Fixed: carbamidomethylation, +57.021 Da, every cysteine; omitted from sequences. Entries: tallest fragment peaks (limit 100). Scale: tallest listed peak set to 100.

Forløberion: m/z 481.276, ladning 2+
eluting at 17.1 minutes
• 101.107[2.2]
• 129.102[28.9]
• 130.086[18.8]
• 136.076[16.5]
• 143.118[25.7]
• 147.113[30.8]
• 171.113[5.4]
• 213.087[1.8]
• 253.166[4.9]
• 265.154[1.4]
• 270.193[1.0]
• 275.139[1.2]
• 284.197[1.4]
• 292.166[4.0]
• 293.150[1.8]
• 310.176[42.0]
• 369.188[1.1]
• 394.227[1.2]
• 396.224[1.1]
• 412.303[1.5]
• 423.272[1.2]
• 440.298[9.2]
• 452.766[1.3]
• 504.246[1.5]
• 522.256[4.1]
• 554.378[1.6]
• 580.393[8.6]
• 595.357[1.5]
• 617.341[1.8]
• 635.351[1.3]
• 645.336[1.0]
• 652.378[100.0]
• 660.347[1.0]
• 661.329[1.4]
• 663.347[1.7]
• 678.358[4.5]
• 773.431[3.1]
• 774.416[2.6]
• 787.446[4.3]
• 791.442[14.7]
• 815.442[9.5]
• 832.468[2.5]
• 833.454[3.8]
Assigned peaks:
* 147.113 = y1 +K
* 310.176 = y2 +Y
* 522.256 = y4 +PD
* 678.358 = y5 +R
* 791.442 = y6 +L
* 396.224 = y6²⁺
* 452.766 = y7²⁺ +L
* 171.113 = b2 +GL
* 284.197 = b3 +L
* 440.298 = b4 +R
* 652.378 = b6 +PD
* 815.442 = b7 +Y
* 129.102 = y1-H2O
* 130.086 = y1-NH3
* 292.166 = y2-H2O
* 293.150 = y2-NH3
* 504.246 = y4-H2O
* 660.347 = y5-H2O
* 661.329 = y5-NH3
* 773.431 = y6-H2O
* 774.416 = y6-NH3
* 423.272 = b4-NH3
* 635.351 = b6-NH3
* 143.118 = a2
* 412.303 = a4
* 787.446 = a7
* 213.087 = internal PD
* 270.193 = internal LR
* 369.188 = internal RPD
* 101.107 = K immonium
* 136.076 = Y immonium
Hits:
1) GLLRPDYK (prob. 99%)
Modified residues: none
Chemical formula: C44H72N12O12
Intensity explained: 92%
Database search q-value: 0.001
Observed mass: 960.537 Da
Stretches of unproven order: P5-D6

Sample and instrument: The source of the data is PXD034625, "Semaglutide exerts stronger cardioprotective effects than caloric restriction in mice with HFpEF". The biological material was derived from Mus musculus. Sample details: material: blood plasma. Peptides were generated by digestion with trypsin. Fragmentation mode: HCD.